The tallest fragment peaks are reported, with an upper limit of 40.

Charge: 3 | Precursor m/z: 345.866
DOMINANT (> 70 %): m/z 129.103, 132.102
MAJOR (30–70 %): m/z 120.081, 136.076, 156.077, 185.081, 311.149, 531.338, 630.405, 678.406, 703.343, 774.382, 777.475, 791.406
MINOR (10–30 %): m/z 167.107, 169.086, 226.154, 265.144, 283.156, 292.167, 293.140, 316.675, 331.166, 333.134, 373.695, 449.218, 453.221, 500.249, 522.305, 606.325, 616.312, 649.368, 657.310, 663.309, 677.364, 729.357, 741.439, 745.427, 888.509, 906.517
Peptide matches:
1. KYKDAANLL, 99%
Elemental formula: C47H78N12O14
Calculated monoisotopic mass: 1034.5760 Da
Intensity explained: 28%
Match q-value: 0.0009
Residues whose order the peaks leave open: K1-Y2, K3-A5
Fragment assignments: 132.10 (y1+), 136.08 (Imm-Y), 292.17 (b2+), 606.33 (b5+), 649.37 (a6+), 677.36 (b6+), 774.38 (b7-NH3+), 791.41 (b7+)

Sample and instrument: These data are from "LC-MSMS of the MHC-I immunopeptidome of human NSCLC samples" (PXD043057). The specimen is from Homo sapiens. Sample details: material: lung tumor tissue; clinical group: non-small cell lung carcinoma; extract: MHC class I immunoprecipitation (W6/32), eluted peptides. Digestion enzyme: none used. The experiment used orbitrap as its mass spectrometer.